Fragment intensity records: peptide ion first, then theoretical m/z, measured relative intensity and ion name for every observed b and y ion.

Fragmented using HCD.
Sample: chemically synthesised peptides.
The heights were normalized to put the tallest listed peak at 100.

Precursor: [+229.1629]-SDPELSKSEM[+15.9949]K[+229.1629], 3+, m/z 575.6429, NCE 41
317.202;7 b1
376.276;28 y1
432.229;100 b2
434.244;4 y5^2
477.760;1 y6^2
523.311;8 y2
529.282;13 b3
537.287;6 b8^2
647.350;2 y9^2
652.354;5 y3
658.325;70 b4
739.386;12 y4
771.409;20 b5
858.441;9 b6
867.481;1 y5
954.513;1 y6
986.536;1 b7

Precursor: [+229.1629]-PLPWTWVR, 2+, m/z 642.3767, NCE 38
175.119;100 y1
274.187;8 y2
327.223;7 b1
422.727;1 y6^2
440.307;90 b2
460.267;8 y3
537.360;2 b3
561.314;8 y4
723.439;18 b4
747.394;4 y5
824.487;35 b5
844.446;52 y6
957.531;9 y7
1010.566;14 b6
1109.635;12 b7

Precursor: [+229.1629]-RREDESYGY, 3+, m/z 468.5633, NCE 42
182.081;77 y1
239.103;18 y2
271.690;24 b2^2
336.211;9 b3^2
386.271;5 b1
393.725;100 b4^2
458.246;35 b5^2
501.762;19 b6^2
583.294;11 b7^2
611.804;3 b8^2
671.415;2 b3
915.485;1 b5
1002.517;1 b6

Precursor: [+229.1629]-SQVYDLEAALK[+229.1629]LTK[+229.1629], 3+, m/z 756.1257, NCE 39
317.202;40 b1
376.276;100 y1
445.261;60 b2
474.336;30 y4^2
477.323;54 y2
530.878;29 y5^2
544.329;63 b3
566.397;32 y6^2
590.407;58 y3
601.915;55 y7^2
666.437;13 y8^2
707.393;20 b4
722.979;73 y9^2
780.492;33 y10^2
822.419;92 b5
838.985;60 b11^2
862.024;37 y11^2
895.527;20 b12^2
911.558;15 y12^2
935.504;24 b6
946.051;16 b13^2
947.665;20 y4
975.587;14 y13^2
1060.749;14 y5
1064.546;21 b7
1131.786;10 y6
1135.583;15 b8
1202.824;11 y7
1206.620;14 b9

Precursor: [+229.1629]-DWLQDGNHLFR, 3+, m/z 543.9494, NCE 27
175.119;17 y1
286.669;39 y4^2
322.187;30 y2
343.690;12 y5^2
345.197;11 b1
372.201;100 y6^2
429.714;22 y7^2
435.271;35 y3
493.744;11 y8^2
531.276;64 b2
572.330;30 y4
598.288;30 b8^2
644.361;72 b3
654.830;17 b9^2
686.373;12 y5
728.365;9 b10^2
743.395;30 y6
772.419;15 b4
858.422;47 y7
887.446;42 b5
944.468;7 b6
986.480;14 y8
1058.510;12 b7

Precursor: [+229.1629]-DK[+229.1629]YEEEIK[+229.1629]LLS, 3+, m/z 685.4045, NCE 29
219.134;4 y2
345.197;42 b1
351.731;25 b2^2
433.263;29 b3^2
497.784;83 b4^2
562.305;58 b5^2
626.827;100 b6^2
683.369;46 b7^2
689.476;33 y4
802.560;17 y5
855.508;21 y10^2
861.998;12 b8^2
931.603;17 y6
1060.645;17 y7
1352.751;4 y9
1365.730;4 b7

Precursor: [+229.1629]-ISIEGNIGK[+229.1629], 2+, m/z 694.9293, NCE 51
343.254;86 b1
376.276;20 y1
430.286;100 b2
433.297;39 y2
543.370;17 b3
546.381;8 y3
660.424;3 y4
672.413;19 b4
717.446;5 y5
729.434;13 b5
843.477;8 b6

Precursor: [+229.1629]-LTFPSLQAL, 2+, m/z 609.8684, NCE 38
132.102;23 y1
203.139;16 y2
343.254;19 b1
444.302;34 b2
591.370;100 b3
688.423;5 b4
775.455;86 b5
888.539;37 b6
1016.598;6 b7